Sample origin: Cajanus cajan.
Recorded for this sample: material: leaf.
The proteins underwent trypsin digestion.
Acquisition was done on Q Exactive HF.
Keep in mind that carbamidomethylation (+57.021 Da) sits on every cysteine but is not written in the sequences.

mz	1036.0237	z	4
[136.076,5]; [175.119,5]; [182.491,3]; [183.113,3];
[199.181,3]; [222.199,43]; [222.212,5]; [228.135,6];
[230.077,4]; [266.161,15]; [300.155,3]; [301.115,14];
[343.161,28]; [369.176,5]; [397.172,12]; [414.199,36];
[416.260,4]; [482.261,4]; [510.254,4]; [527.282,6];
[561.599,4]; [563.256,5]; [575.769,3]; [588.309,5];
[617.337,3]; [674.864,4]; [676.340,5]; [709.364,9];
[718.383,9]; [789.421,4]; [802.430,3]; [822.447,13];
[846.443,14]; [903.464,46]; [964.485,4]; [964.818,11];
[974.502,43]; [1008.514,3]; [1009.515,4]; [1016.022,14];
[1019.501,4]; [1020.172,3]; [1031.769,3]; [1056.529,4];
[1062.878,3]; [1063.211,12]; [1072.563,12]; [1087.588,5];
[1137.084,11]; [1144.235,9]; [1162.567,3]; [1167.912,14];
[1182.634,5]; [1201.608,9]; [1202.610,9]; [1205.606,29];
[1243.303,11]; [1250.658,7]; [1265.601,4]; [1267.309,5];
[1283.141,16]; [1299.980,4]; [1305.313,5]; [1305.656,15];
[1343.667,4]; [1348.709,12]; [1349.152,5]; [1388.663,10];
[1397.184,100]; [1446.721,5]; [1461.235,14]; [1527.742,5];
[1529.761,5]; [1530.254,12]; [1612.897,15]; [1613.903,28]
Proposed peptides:
- LNDAILAEDKHKPMYEELANRPNVEYIAGGATQNSIR | 99%
Modifications: none
Molecular formula: C179H286N52O59S
Calculated mass: 4140.0698 Da
Error: -1.0 ppm
Bonds covered: 24 of 36
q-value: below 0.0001
Taxon: Cajanus cajan
Neutral mass: 4140.066 Da
Order taken from the database: L1-N2, E8-D9, P13-M14, A19-E25, Q33-I36
Annotated peaks: 175.119 = y1, 617.337 = y5, 718.383 = y6, 789.421 = y7, 846.443 = y8, 903.464 = y9, 974.502 = y10, 1087.588 = y11, 1250.658 = y12, 1016.022 = y19++, 1072.563 = y20++, 1137.084 = y21++, 1201.608 = y22++, 1283.141 = y23++, 1397.184 = y25++, 1461.235 = y26++, 1529.761 = y27++, 1020.172 = y27+++, 1062.878 = y28+++, 1144.235 = y30+++, 1167.912 = y31+++, 1205.606 = y32+++, 1243.303 = y33+++, 1305.313 = y35+++, 228.135 = b2, 343.161 = b3, 414.199 = b4, 527.282 = b5, 674.864 = b12++, 964.485 = b25+++, 1527.742 = b26++, 1056.529 = b27+++, 1388.663 = y25-NH3++, 397.172 = b4-NH3, 510.254 = b5-NH3, 1202.610 = b11-H2O, 1031.769 = p-NH3++++, 230.077 = int ND, 266.161 = int KH, 300.155 = int DAI, 301.115 = int NDA, 136.076 = imm(Y), 964.818 = b25+++ iso1, 1305.656 = y35+++ iso1, 1530.254 = y27++ iso1